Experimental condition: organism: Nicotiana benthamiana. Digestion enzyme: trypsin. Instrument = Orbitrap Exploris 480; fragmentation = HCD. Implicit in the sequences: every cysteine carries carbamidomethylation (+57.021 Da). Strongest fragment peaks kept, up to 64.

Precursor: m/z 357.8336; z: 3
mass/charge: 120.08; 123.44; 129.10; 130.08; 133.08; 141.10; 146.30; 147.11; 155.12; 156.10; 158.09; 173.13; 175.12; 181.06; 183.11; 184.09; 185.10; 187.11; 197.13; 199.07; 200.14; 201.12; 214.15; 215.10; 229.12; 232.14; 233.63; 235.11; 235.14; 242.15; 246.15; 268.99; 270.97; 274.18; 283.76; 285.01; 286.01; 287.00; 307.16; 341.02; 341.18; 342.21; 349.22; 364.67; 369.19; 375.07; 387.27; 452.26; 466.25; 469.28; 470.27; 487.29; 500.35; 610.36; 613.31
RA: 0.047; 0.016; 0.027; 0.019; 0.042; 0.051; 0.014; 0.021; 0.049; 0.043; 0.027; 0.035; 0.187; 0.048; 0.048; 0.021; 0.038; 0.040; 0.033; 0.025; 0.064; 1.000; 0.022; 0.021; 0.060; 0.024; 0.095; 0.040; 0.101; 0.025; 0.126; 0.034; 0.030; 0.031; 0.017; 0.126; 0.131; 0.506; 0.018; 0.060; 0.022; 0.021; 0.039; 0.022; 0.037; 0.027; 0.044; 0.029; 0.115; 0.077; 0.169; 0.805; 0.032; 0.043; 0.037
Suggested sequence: EDVDFPHGR - 90%
Modifications: none
Formula: C46H66N14O16
Precursor error: +0.8 ppm
Explained intensity: 13%
Backbone bonds with an ion: 6 of 8
Neutral mass: 1070.479 Da
Order not shown by the fragments: E1-V3
Matched peaks: 120.08 -> Imm-F | 158.09 -> y1-NH3+ | 175.12 -> y1+ | 185.10 -> y3++ | 232.14 -> y2+ | 233.63 -> y4++ | 307.16 -> y5++ | 364.67 -> y6++ | 369.19 -> y3+ | 466.25 -> y4+ | 613.31 -> y5+